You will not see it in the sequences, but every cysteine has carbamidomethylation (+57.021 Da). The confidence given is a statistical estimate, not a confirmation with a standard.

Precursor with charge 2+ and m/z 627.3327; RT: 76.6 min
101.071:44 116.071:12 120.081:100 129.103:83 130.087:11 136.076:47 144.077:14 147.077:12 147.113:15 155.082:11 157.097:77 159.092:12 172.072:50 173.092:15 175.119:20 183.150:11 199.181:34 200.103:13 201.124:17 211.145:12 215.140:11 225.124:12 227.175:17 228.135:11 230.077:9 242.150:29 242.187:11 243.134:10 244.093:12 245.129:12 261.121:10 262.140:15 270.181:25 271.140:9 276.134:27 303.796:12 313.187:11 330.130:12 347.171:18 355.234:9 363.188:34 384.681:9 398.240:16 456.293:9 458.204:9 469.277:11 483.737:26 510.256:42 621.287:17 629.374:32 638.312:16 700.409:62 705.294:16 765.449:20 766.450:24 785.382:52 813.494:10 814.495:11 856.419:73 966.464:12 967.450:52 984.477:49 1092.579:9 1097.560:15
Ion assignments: 101.071 = immonium Q, 120.081 = immonium F, 129.103 = a1, 130.087 = y1-NH3, 147.113 = y1, 157.097 = b1, 200.103 = internal-QA, 242.150 = internal-IQ, 242.187 = a2, 262.140 = y2, 270.181 = b2, 276.134 = internal-FQ, 313.187 = internal-IQA, 347.171 = internal-QAF, 363.188 = y3, 384.681 = y6-NH3++, 398.240 = b3, 469.277 = b4, 483.737 = y8-H2O++, 510.256 = y4, 621.287 = y5-NH3, 638.312 = y5, 785.382 = y6, 856.419 = y7, 966.464 = y8-H2O, 967.450 = y8-NH3, 984.477 = y8, 1097.560 = y9
Proposed peptide: (+43.01)-LIQAFQFTDK
Confidence in the match: fairly high
Mods: carbamylation on the N-terminus; Precursor error: +4.5 ppm; Explained intensity: 60%; From protein: thioredoxin-dependent peroxiredoxin (LOC116290923, A0A6P8HMN3); Residues: 204-213; Order taken from the database: none

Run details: The sample is from Actinia fragacea. Enzymatic digestion was performed using trypsin. The mass spectrometer used was Q Exactive HF, with HCD as the fragmentation method.